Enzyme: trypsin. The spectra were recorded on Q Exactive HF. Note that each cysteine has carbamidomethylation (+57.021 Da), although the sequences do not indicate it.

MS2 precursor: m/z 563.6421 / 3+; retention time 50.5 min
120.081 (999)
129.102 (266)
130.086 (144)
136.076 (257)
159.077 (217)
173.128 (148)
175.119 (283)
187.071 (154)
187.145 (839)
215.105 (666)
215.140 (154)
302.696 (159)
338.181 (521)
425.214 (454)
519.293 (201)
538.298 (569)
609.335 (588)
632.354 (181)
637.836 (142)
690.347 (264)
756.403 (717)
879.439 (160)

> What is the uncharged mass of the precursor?
Applying (m/z − 1.00728) × 3 yields 1687.904 Da.

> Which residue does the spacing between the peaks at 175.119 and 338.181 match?
Subtraction gives 163.062, which matches the residue mass of tyrosine (Y) (163.063).

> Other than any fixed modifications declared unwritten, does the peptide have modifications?
No, nothing to report.

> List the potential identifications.
TLNPHGITVFALSYR
Reliability: 0.99

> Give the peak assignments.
{"y1 +R": 175.12, "y2 +Y": 338.18, "y3 +S": 425.21, "y4 +L": 538.30, "y5 +A": 609.34, "y6 +F": 756.40, "y11++": 632.35, "b2 +TL": 215.14, "a2": 187.15, "F immonium": 120.08, "Y immonium": 136.08}

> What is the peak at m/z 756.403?
The ion observed at m/z 756.403 is y6. It represents the last 6 residues (FALSYR), charge 1+.

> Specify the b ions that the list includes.
b2.

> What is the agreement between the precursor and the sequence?
The theoretical m/z is 563.6421, which gives an error of -0.1 ppm.

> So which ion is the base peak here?
The peak at m/z 120.081 comes from F immonium, that is, the immonium ion of phenylalanine.